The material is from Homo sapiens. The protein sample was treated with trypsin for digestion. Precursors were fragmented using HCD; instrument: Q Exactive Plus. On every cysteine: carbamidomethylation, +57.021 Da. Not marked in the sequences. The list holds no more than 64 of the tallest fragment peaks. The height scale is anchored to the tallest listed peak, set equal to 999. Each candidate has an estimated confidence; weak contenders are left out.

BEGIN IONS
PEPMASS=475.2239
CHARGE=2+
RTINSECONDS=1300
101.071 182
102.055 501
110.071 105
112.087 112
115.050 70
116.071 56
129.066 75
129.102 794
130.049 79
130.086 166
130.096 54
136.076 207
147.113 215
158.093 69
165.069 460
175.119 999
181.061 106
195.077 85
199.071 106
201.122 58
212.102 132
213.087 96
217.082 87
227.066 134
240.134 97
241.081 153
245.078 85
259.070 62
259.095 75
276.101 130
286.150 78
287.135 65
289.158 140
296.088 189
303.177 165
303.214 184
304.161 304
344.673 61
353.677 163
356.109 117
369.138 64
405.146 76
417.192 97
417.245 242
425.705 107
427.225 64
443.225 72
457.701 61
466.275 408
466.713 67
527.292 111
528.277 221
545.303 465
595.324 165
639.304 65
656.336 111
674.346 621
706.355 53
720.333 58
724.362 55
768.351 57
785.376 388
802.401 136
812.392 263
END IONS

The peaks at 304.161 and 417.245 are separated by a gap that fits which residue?
Between the peaks lies a gap of 113.084, matching leucine or isoleucine (L/I), for which the residue mass is 113.084.

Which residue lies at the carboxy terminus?
R (arginine).

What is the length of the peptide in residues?
It contains 7 residues.

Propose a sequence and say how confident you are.
M[Oxidation]QEQLER
Conf.: 0.99

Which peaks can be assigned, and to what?
175.12: y1; 304.16: y2; 417.25: y3; 545.30: y4; 674.35: y5; 802.40: y6; 276.10: b2; 405.15: b3; 158.09: y1-NH3; 286.15: y2-H2O; 287.14: y2-NH3; 527.29: y4-H2O; 528.28: y4-NH3; 656.34: y5-H2O; 785.38: y6-NH3; 212.10: b2-CH4SO; 443.23: prec-CH4SO++; 466.71: prec-NH3++; 101.07: Q immonium; 102.06: E immonium; 112.09: R-NH3 immonium

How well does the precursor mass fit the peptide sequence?
The error is -0.2 ppm relative to the theoretical m/z of 475.2240.